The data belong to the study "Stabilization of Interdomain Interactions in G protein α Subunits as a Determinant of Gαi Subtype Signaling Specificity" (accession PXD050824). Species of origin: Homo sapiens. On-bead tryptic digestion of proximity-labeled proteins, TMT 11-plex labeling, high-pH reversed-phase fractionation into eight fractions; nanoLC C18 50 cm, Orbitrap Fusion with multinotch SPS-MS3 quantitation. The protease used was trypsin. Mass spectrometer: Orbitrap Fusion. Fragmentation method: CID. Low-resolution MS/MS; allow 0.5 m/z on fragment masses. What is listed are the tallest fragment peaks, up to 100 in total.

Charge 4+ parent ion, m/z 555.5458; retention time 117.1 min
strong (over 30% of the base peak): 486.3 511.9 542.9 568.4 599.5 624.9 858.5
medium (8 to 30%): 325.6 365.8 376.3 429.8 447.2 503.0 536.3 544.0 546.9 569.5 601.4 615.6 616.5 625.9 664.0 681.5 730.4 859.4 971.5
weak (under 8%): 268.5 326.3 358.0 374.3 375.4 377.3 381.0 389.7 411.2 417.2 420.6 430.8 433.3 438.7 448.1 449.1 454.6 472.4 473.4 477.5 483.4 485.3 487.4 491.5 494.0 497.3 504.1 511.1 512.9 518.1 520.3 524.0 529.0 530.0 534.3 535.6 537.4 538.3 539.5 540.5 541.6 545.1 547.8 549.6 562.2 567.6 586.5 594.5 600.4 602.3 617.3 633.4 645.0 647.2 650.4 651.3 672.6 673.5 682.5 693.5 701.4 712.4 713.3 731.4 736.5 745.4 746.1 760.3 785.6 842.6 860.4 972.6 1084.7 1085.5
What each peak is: 325.6 is y3++, 365.8 is b4++, 376.3 is y1+, 377.3 is y1+ 13C, 429.8 is b5++, 447.2 is y5++, 472.4 is b2+, 473.4 is b2+ 13C, 486.3 is b6++, 511.9 is y6++, 536.3 is y2+, 537.4 is y2+ 13C, 542.9 is b7++, 568.4 is y7++, 599.5 is b8++, 601.4 is b3+, 602.3 is b3+ 13C, 624.9 is y8++, 650.4 is y3+, 651.3 is y3+ 13C, 664.0 is b9++, 681.5 is y9++, 730.4 is b4+, 731.4 is b4+ 13C, 745.4 is y10++, 858.5 is b5+, 859.4 is b5+ 13C, 971.5 is b6+, 972.6 is b6+ 13C, 1084.7 is b7+, 1085.5 is b7+ 13C
Best hit: (tmt)-LEEEQIILEDQNC(cam)K(tmt) [0.99]
Chemical formula: C89[13C]8H161N21[15N]2O33S
Theoretical neutral mass: 2218.1557 Da
Precursor mass error: -0.7 ppm
Intensity explained: 65%
Bonds covered: 11 of 13
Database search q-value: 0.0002
Precursor neutral mass: 2218.154 Da
Order not shown by the fragments: L1-E2, D10-Q11